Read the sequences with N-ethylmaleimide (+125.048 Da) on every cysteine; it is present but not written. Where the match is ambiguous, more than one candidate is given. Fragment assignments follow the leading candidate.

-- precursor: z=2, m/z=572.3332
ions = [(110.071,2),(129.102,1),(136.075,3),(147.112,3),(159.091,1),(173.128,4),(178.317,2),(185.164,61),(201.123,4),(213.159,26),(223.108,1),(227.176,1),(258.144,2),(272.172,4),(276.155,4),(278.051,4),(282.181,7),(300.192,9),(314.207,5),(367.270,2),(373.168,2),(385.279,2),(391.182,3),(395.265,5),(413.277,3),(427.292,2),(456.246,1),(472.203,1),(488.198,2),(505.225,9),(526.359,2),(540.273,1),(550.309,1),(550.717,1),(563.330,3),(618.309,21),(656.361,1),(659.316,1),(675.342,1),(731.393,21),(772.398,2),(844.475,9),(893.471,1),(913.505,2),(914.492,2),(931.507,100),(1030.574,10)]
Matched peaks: 147.112 [y1 +K], 276.155 [y2 +E], 391.182 [y3 +D], 505.225 [y4 +N], 618.309 [y5 +L], 731.393 [y6 +I], 844.475 [y7 +L], 931.507 [y8 +S], 1030.574 [y9 +V], 213.159 [b2 +IV], 300.192 [b3 +S], 413.277 [b4 +L], 526.359 [b5 +I], 129.102 [y1-H2O], 258.144 [y2-H2O], 373.168 [y3-H2O], 488.198 [y4-NH3], 913.505 [y8-H2O], 282.181 [b3-H2O], 395.265 [b4-H2O], 185.164 [a2], 385.279 [a4], 563.330 [prec-H2O^2], 173.128 [int. SL-CO], 201.123 [int. SL], 227.176 [int. LI], 314.207 [int. SLI], 427.292 [int. SLIL], 456.246 [int. ILND], 472.203 [int. LNDE]
Call: IVSLILNDEK (prob. 99%)
Mass error: -2.5 ppm
Cleavages seen: 9 of 9
Observed mass: 1142.652 Da

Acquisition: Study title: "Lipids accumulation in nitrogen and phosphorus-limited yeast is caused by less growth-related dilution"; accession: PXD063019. Organisms in this study: Yarrowia lipolytica and Rhodotorula toruloides. The sample: strain: IFO0880; material: cells; method: label-free data-dependent acquisition, Orbitrap Fusion Lumos. Proteolysis: trypsin. MS2 fragmentation method: HCD.